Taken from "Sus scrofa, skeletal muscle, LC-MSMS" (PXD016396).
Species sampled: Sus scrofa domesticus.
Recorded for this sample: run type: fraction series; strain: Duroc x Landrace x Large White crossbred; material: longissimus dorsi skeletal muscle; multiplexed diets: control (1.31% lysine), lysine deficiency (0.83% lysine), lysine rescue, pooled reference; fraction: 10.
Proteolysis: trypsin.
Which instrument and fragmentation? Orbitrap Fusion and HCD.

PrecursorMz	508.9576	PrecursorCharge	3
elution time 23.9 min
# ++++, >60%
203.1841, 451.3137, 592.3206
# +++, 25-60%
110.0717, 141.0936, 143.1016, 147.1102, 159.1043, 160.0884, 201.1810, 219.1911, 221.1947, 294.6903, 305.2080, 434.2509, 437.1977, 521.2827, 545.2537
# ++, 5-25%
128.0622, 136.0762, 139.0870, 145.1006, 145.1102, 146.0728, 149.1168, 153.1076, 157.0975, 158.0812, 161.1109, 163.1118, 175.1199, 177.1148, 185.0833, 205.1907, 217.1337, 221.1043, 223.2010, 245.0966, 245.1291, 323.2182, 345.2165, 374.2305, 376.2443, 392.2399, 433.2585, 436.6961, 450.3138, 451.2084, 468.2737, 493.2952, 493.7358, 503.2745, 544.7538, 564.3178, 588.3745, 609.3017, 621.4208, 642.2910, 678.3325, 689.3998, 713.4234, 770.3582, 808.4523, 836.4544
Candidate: (itraq8)-SEAPFTHK(itraq8) 0.99
Modifications: an iTRAQ 8-plex tag on the N-terminus and an iTRAQ 8-plex tag on K8 | Chemical formula: C55[13C]14H109N17[15N]2O19 | Theoretical neutral mass: 1523.8558 Da | Mass error: -3.1 ppm | Matched intensity: 31% | Cleavages seen: 6 of 7 | Stretches of unproven order: P4-F5
Peak assignments:
451.3137,y1
592.3206,b3
110.0717,immonium H
521.2827,b2
305.2080,intact tag
294.6903,y2(2+)
588.3745,y2
392.2399,b1
564.3178,a3
836.4544,b5
503.2745,prec-NH3(3+)
493.2952,a2
345.2165,y3(2+)